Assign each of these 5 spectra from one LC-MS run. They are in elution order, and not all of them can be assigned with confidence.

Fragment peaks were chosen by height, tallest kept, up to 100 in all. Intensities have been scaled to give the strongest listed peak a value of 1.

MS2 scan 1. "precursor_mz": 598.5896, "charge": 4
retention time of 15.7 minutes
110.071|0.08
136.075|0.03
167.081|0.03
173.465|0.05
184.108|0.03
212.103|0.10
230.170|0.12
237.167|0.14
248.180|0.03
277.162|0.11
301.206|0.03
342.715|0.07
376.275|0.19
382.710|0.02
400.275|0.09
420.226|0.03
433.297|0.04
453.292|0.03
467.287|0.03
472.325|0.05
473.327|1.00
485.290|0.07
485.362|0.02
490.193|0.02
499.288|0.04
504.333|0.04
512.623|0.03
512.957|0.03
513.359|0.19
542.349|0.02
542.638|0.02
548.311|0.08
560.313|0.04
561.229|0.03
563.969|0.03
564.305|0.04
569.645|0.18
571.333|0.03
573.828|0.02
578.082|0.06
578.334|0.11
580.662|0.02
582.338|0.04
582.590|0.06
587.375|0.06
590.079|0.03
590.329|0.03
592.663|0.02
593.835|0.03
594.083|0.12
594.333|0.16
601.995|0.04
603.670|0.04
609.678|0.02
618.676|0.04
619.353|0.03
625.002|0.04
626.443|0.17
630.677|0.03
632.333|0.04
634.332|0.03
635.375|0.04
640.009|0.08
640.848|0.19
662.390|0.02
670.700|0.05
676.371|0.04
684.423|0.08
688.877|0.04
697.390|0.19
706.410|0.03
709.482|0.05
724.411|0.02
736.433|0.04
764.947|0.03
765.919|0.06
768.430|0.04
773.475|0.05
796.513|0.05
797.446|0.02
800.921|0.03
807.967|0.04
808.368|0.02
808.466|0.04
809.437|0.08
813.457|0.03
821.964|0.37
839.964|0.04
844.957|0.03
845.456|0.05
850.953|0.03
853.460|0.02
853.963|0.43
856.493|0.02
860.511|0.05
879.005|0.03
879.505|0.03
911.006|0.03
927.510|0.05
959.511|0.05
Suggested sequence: [TMT6plex]-AVILM[Oxidation]SHLGRPN[Deamidated]GNPNPK[TMT6plex] at M+1 - 85%
Fragment assignments: 376.275 y1 | 473.327 y2 | 237.167 y2²⁺ | 587.375 y3 | 684.423 y4 | 342.715 y4²⁺ | 640.848 y10²⁺ | 697.390 y11²⁺ | 765.919 y12²⁺ | 809.437 y13²⁺ | 301.206 b1 | 400.275 b2 | 513.359 b3 | 626.443 b4 | 773.475 b5 | 860.511 b6 | 499.288 b7²⁺ | 662.390 b10²⁺ | 768.430 b12²⁺ | 512.623 b12³⁺ | 853.963 b14²⁺ | 569.645 b14³⁺ | 601.995 b15³⁺ | 959.511 b16²⁺ | 640.009 b16³⁺ | 632.333 y10-NH3²⁺ | 688.877 y11-NH3²⁺ | 800.921 y13-NH3²⁺ | 709.482 b5-CH4SO | 796.513 b6-CH4SO | 844.957 b14-H2O²⁺ | 845.456 b14-NH3²⁺ | 485.362 a3 | 582.338 p-CH4SO⁴⁺ | 593.835 p-H2O⁴⁺ | 594.083 p-NH3⁴⁺ | 797.446 p³⁺ | 184.108 internal-NP-CO | 212.103 internal-NP | 110.071 imm H | 230.170 cleaved tag | 512.957 b12³⁺+i | 582.590 p-CH4SO⁴⁺+i | 594.333 p-NH3⁴⁺+i

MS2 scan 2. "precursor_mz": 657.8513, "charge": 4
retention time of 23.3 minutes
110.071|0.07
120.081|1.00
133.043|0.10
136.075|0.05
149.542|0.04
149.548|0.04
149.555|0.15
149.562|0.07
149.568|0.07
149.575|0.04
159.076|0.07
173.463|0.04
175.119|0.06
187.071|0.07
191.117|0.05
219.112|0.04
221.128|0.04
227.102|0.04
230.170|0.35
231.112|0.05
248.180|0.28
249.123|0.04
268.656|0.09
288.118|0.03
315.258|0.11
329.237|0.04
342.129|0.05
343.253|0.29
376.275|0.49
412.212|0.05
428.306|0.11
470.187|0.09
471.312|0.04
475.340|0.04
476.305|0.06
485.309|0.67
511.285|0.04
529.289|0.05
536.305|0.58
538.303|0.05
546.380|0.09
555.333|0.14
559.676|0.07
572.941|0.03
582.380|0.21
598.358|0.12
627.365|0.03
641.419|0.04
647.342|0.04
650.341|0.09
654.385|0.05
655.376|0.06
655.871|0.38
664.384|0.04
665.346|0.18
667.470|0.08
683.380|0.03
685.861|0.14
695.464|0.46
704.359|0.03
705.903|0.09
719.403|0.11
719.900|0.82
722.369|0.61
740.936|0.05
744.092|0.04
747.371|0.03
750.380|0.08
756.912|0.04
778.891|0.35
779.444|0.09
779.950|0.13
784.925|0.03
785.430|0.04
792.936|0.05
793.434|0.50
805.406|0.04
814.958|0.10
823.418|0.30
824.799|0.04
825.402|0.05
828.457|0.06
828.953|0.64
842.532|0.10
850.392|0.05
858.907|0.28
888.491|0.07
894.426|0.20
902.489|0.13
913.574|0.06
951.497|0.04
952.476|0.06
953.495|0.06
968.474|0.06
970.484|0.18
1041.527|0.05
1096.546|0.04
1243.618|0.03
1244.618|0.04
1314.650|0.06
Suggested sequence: [TMT6plex]-IPDGK[TMT6plex]PEN[Deamidated]QFAFTGEC[Carbamidomethyl]K[TMT6plex] at M+2 - 80%; alternatively [TMT6plex]-IPDGK[TMT6plex]PENQ[Deamidated]FAFTGEC[Carbamidomethyl]K[TMT6plex] at M+2 - 10%
Fragment assignments under the best match: 376.275 y1 | 536.305 y2 | 268.656 y2²⁺ | 665.346 y3 | 722.369 y4 | 823.418 y5 | 412.212 y5²⁺ | 970.484 y6 | 1041.527 y7 | 343.253 b1 | 555.333 b3 | 485.309 b5²⁺ | 598.358 b7²⁺ | 655.871 b8²⁺ | 719.900 b9²⁺ | 793.434 b10²⁺ | 828.953 b11²⁺ | 902.489 b12²⁺ | 647.342 y3-H2O | 704.359 y4-H2O | 805.406 y5-H2O | 952.476 y6-H2O | 476.305 b5-H2O²⁺ | 784.925 b10-NH3²⁺ | 315.258 a1 | 159.076 internal-TG | 187.071 internal-GE | 191.117 internal-FA-CO | 219.112 internal-FA | 221.128 internal-FT-CO | 227.102 internal-PE | 231.112 internal-FT-H2O | 249.123 internal-FT | 288.118 internal-TGE | 342.129 internal-PEN[Deamidated] | 470.187 internal-PEN[Deamidated]Q | 627.365 internal-PDGK[TMT6plex] | 120.081 imm F | 133.043 imm C(cam) | 230.170 cleaved tag | 785.430 b10-NH3²⁺+i

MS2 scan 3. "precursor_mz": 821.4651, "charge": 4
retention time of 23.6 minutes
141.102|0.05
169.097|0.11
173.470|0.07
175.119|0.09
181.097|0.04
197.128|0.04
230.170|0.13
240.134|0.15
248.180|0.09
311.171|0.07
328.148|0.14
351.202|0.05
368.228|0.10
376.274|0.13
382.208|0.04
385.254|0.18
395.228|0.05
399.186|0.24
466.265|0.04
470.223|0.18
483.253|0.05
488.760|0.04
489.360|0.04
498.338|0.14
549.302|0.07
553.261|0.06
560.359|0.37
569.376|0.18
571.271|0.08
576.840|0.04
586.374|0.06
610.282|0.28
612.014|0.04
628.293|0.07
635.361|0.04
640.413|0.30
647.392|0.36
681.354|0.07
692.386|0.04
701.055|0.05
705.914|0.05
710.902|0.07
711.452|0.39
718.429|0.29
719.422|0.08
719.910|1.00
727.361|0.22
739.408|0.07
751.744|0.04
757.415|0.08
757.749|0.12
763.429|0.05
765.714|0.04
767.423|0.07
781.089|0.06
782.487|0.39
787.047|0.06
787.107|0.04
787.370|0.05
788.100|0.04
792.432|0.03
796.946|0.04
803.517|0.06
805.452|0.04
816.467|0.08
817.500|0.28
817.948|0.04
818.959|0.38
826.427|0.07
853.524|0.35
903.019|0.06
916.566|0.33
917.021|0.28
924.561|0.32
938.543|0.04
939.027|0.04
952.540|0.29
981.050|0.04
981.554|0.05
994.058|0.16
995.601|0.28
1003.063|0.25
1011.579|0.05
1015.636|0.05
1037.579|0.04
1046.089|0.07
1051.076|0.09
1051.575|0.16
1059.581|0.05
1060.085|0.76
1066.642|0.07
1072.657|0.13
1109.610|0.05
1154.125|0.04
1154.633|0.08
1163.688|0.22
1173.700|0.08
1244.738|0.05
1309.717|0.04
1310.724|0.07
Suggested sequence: [TMT6plex]-TSATTTTTSK[TMT6plex]PTPVATNPAAAAAAAALPIR at M+1 - 98%
Fragment assignments: 175.119 y1 | 385.254 y3 | 498.338 y4 | 569.376 y5 | 640.413 y6 | 711.452 y7 | 782.487 y8 | 853.524 y9 | 924.561 y10 | 995.601 y11 | 1066.642 y12 | 1163.688 y13 | 792.432 b6 | 719.910 b10²⁺ | 818.959 b12²⁺ | 917.021 b14²⁺ | 952.540 b15²⁺ | 1003.063 b16²⁺ | 1060.085 b17²⁺ | 368.228 y3-NH3 | 710.902 b10-H2O²⁺ | 994.058 b16-H2O²⁺ | 1051.076 b17-H2O²⁺ | 1051.575 b17-NH3²⁺ | 141.102 internal-PA-CO | 169.097 internal-PA | 197.128 internal-PV | 240.134 internal-PAA | 311.171 internal-PAAA | 382.208 internal-PAAAA | 395.228 internal-PTPV | 466.265 internal-PTPVA | 483.253 internal-PVATN | 647.392 internal-TTSK[TMT6plex] | 230.170 cleaved tag

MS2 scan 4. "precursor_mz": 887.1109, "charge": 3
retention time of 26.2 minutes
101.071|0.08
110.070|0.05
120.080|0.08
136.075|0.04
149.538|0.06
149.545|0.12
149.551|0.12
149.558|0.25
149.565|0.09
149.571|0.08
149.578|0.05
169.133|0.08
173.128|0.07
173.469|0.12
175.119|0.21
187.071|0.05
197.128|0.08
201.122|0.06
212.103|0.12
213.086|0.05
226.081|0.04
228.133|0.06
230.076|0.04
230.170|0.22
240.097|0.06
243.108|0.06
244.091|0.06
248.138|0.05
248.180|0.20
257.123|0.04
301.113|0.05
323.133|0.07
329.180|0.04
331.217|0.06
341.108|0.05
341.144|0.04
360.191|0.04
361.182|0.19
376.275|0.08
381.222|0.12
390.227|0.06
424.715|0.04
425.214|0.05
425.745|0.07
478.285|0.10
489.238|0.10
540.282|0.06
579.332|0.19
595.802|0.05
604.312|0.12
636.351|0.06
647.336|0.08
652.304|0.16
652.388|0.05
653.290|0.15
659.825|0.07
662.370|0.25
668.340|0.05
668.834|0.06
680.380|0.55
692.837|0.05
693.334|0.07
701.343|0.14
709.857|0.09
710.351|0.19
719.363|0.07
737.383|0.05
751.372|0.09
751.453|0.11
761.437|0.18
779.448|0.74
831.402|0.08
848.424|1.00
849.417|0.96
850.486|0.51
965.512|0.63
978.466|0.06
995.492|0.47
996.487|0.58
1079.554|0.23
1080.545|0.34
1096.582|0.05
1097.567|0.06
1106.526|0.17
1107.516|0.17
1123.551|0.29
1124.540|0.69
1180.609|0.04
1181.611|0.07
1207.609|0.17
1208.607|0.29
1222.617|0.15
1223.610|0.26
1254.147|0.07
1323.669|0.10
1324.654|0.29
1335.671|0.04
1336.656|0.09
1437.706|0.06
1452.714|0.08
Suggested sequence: [TMT6plex]-TFTTVADNQQ[Deamidated]TVQFPVYQGER - 80%; alternatively [TMT6plex]-TFTTVADNQQTVQ[Deamidated]FPVYQGER - 10%
Fragment assignments under the best match: 175.119 y1 | 361.182 y3 | 489.238 y4 | 652.304 y5 | 751.372 y6 | 848.424 y7 | 424.715 y7²⁺ | 995.492 y8 | 1123.551 y9 | 1222.617 y10 | 1323.669 y11 | 1452.714 y12 | 331.217 b1 | 478.285 b2 | 579.332 b3 | 680.380 b4 | 779.448 b5 | 850.486 b6 | 965.512 b7 | 1079.554 b8 | 1207.609 b9 | 1336.656 b10 | 1437.706 b11 | 831.402 y7-NH3 | 978.466 y8-NH3 | 1106.526 y9-NH3 | 662.370 b4-H2O | 761.437 b5-H2O | 652.388 a4 | 751.453 a5 | 169.133 internal-PV-CO | 173.128 internal-TV-CO | 187.071 internal-AD | 197.128 internal-PV | 201.122 internal-TV | 228.133 internal-VQ | 230.076 internal-DN | 243.108 internal-NQ | 301.113 internal-ADN | 329.180 internal-TVQ | 360.191 internal-PVY | 101.071 imm Q | 120.080 imm F | 136.075 imm Y | 230.170 cleaved tag | 425.214 y7²⁺+i | 996.487 y8+i

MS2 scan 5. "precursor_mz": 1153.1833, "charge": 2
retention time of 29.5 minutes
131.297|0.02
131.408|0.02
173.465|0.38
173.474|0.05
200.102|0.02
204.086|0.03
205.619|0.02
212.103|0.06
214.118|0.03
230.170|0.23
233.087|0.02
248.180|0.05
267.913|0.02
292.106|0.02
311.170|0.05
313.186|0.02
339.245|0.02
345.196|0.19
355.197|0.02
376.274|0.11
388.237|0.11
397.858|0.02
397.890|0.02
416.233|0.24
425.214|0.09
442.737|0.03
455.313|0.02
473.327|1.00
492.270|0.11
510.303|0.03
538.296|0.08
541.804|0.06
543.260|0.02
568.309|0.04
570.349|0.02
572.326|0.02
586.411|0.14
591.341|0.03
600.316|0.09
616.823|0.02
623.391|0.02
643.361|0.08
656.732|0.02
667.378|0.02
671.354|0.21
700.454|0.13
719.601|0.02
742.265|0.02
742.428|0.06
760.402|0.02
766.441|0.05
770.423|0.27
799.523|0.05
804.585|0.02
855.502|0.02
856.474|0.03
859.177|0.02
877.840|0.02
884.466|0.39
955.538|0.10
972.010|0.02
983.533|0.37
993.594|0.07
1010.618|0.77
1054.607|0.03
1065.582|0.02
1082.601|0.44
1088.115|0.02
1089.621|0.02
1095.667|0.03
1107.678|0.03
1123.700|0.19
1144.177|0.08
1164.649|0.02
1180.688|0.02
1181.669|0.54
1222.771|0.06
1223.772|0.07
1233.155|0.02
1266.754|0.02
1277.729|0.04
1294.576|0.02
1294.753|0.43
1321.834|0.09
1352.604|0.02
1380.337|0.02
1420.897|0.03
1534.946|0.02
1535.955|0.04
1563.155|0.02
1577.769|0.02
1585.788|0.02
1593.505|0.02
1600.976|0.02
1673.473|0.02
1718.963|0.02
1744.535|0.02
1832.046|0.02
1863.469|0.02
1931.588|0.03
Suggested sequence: [TMT6plex]-DAPSAVNVVVIPNVNLPK[TMT6plex] at M+1 - 99%
Fragment assignments: 376.274 y1 | 473.327 y2 | 586.411 y3 | 700.454 y4 | 799.523 y5 | 1010.618 y7 | 1123.700 y8 | 1222.771 y9 | 1321.834 y10 | 1420.897 y11 | 1534.946 y12 | 345.196 b1 | 416.233 b2 | 600.316 b4 | 671.354 b5 | 770.423 b6 | 884.466 b7 | 983.533 b8 | 1082.601 b9 | 1181.669 b10 | 1294.753 b11 | 1718.963 b15 | 1832.046 b16 | 455.313 y2-H2O | 993.594 y7-NH3 | 1065.582 b9-NH3 | 1164.649 b10-NH3 | 1277.729 b11-NH3 | 388.237 a2 | 572.326 a4 | 643.361 a5 | 742.428 a6 | 856.474 a7 | 955.538 a8 | 1054.607 a9 | 1266.754 a11 | 1144.177 p-NH3²⁺ | 212.103 internal-PN | 214.118 internal-VN | 311.170 internal-PNV | 313.186 internal-VNV | 355.197 internal-PSAV | 425.214 internal-PNVN | 538.296 internal-PNVNL | 568.309 internal-PSAVNV | 230.170 cleaved tag | 1223.772 y9+i | 1535.955 y12+i

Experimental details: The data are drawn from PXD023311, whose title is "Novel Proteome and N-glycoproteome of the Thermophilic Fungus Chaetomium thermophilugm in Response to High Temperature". Sampled organism(s): Thermochaetoides thermophila. Sample details: strain: CGMCC 3.17990; material: mycelium; medium: CCM medium; time: 3 days growth; temperature: 30, 50 and 55 °C mixed in one TMT set; fraction: 16. Enzyme used for proteolysis: trypsin. The instrument in this experiment was Q Exactive Plus; ions were fragmented by HCD.